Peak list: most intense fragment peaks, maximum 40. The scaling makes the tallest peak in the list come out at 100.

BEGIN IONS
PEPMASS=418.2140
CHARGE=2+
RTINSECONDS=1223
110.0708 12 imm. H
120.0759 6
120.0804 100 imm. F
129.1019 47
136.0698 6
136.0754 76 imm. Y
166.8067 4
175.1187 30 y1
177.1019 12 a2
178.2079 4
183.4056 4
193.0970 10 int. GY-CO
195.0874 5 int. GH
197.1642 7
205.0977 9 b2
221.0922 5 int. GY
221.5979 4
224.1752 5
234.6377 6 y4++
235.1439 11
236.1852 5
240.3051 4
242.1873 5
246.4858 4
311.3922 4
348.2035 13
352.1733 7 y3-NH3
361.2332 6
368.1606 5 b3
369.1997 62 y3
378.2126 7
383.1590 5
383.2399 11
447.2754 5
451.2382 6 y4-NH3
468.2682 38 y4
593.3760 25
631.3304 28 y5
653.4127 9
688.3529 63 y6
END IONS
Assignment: FGYVGHR [near certain]
Modified residues: none
Formula: C39H54N12O9
Matched intensity: 70%
Bond coverage: 5 of 6
Protein match: Conserved repeat domain protein (Fjoh_3952, A5FCV7)
Position in protein: 427-433
Organism: Flavobacterium johnsoniae
Stretches of unproven order: G5-H6

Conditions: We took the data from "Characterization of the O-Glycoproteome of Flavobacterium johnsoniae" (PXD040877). Taxonomy: Flavobacterium johnsoniae UW101. Recorded for this sample: strain: UW101; extract: SDS-PAGE gel bands, trypsin digest. Cleaved with trypsin. Instrument of acquisition: Orbitrap Fusion Lumos.